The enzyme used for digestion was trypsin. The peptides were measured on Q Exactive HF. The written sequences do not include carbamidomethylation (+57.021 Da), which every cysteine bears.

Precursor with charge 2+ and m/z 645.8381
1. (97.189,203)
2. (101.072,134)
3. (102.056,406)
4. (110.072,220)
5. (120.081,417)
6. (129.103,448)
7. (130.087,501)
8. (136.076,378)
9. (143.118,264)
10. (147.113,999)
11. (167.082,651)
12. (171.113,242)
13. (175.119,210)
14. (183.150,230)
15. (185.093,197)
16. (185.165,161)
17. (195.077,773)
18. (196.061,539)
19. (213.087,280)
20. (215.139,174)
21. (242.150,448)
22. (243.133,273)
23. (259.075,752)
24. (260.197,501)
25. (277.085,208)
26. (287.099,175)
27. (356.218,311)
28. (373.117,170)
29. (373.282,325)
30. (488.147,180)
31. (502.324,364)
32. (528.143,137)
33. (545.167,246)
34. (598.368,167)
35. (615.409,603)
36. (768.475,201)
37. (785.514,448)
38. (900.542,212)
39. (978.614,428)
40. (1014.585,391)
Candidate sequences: {"EM[Oxidation]NDGILELIK": "very strong, 99%"}
Modified residues: oxidation on M2 | Calculated mass: 1289.6537 Da | Precursor mass error: +6.1 ppm | Bonds covered: 8 of 10 | Residues whose order the peaks leave open: E1-M2, G5-I6
Identified fragments:
102.056  a1
129.103  y1-H2O
130.087  y1-NH3
143.118  internal GI-CO
147.113  y1
171.113  internal GI
213.087  b2-CH4SO
215.139  internal LE-CO
243.133  internal LE
259.075  b2-H2O
260.197  y2
277.085  b2
287.099  internal NDG
356.218  internal ILE
373.117  b3-H2O
373.282  y3
488.147  b4-H2O
502.324  y4
545.167  b5-H2O
615.409  y5
785.514  y7
900.542  y8
1014.585  y9